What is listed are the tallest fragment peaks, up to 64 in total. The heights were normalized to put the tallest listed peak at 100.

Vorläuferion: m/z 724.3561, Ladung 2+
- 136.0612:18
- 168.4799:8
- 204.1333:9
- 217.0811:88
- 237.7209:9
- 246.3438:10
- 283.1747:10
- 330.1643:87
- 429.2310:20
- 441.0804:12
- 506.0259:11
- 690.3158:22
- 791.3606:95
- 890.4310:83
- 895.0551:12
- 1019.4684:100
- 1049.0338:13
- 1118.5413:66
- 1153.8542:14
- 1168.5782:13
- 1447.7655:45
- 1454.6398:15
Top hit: SEIVEVTESNGQR, 0.99
Elemental formula: C58H98N18O25 | Precursor mass error: +1.8 ppm | Matched intensity: 74% | Backbone bonds with an ion: 6 of 12 | Precursor neutral mass: 1446.698 Da
Interpreted peaks: 217.0811 [b2], 330.1643 [b3], 429.2310 [b4], 690.3158 [y6], 791.3606 [y7], 890.4310 [y8], 1019.4684 [y9], 1118.5413 [y10]

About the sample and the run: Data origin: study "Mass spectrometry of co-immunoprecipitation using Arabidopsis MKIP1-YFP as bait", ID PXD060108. Material from Arabidopsis thaliana was analysed. Sample details: strain: Col-0; extract: anti-YFP co-immunoprecipitate. Proteolysis was carried out with trypsin. Data acquired on Q Exactive. The software merged each recognised isotope cluster into one peak at charge 1.